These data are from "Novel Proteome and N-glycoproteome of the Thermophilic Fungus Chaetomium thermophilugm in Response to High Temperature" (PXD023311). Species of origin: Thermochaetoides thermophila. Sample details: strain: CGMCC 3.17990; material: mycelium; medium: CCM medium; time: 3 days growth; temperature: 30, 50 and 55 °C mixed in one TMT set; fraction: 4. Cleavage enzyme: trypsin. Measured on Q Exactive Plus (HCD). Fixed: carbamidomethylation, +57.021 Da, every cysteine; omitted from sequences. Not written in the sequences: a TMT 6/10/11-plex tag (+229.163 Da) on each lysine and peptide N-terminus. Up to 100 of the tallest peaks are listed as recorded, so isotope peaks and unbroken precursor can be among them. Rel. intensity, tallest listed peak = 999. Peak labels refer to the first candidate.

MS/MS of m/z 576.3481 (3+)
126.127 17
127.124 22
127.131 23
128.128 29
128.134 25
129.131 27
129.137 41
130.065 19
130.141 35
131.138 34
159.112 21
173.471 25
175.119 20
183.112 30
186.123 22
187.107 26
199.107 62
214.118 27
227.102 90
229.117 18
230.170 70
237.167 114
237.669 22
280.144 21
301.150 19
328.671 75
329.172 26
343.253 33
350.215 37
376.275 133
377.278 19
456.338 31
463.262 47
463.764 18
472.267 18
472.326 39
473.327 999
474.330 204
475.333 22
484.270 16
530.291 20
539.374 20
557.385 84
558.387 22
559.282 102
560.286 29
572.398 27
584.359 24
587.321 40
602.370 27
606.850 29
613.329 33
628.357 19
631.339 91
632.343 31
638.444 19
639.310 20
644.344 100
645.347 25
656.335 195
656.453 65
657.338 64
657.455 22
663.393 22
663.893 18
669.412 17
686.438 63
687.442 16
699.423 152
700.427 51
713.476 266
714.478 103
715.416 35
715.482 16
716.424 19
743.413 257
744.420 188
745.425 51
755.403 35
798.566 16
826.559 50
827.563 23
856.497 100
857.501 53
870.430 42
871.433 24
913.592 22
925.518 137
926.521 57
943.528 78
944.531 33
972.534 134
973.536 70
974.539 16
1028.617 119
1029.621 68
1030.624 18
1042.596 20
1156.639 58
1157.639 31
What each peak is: 126.127 reporter ion | 127.124 reporter ion | 127.131 reporter ion | 128.128 reporter ion | 128.134 reporter ion | 129.131 reporter ion | 129.137 reporter ion | 130.141 reporter ion | 131.138 reporter ion | 199.107 int. PE-CO | 227.102 int. PE | 230.170 cleaved tag | 237.167 y2++ | 237.669 y2++ iso1 | 343.253 b1 | 350.215 y4++ | 376.275 y1 | 377.278 y1 iso1 | 456.338 b2 | 473.327 y2 | 474.330 y2 iso1 | 475.333 y2 iso2 | 539.374 b3-H2O | 557.385 b3 | 558.387 b3 iso1 | 584.359 y3-H2O | 602.370 y3 | 638.444 b4-H2O | 656.453 b4 | 657.455 b4 iso1 | 699.423 y4 | 700.427 y4 iso1 | 713.476 b5 | 714.478 b5 iso1 | 715.482 b5 iso2 | 798.566 a6 | 826.559 b6 | 827.563 b6 iso1 | 913.592 b7 | 1028.617 b8 | 1029.621 b8 iso1 | 1030.624 b8 iso2
Leading candidate: LLTVGISDPEPK - near certain
Chemical formula: C73[13C]8H137N15[15N]2O23
Calculated mass: 1726.0282 Da
Precursor error: -3.3 ppm
Share of listed intensity explained: 53%
Bonds covered: 11 of 11
Neutral mass: 1726.022 Da
Probable co-eluting peptide: NWTIIDVPPGTER (3+, m/z 576.31): 175.119 y1 | 530.291 b2 | 559.282 y5 | 631.339 b3 | 656.335 y6 | 744.420 b4 | 755.403 y7 | 857.501 b5 | 870.430 y8 | 972.534 b6